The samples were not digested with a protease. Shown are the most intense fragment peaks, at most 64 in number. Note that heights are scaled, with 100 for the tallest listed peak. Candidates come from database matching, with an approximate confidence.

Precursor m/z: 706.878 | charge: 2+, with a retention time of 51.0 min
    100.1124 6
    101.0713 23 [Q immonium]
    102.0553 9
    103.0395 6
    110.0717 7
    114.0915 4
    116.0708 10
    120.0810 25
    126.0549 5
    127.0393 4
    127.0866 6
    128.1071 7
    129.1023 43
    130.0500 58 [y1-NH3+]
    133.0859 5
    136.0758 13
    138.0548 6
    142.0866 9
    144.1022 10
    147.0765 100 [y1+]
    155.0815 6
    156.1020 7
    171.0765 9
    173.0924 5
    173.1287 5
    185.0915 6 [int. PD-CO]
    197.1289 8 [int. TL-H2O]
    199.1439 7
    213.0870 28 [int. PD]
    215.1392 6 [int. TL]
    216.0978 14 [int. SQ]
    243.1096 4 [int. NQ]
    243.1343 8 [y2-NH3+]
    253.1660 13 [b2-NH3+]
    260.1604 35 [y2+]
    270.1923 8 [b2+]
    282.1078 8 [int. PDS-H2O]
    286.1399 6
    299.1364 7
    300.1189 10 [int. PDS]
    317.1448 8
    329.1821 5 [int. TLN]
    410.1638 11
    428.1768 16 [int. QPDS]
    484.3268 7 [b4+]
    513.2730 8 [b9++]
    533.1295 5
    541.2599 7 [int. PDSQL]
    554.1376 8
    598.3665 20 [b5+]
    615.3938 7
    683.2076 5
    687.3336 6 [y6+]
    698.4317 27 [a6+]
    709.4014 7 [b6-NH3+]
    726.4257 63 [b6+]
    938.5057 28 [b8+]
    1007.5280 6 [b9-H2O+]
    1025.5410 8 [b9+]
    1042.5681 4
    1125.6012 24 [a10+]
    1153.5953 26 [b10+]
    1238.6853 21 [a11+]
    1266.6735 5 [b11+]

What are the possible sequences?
{"LRTLNQPDSQLQ": "very high"}

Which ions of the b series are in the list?
b2, b4, b5, b6, b8, b9, b10 and b11.

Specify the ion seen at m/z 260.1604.
The peak at m/z 260.1604 is assigned to y2+, which represents the last 2 residues (LQ), charge 1+.

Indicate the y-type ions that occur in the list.
y1, y2 and y6.

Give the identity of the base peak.
The peak at m/z 147.0765 comes from y1+, that is, the last residue (Q), charge 1+.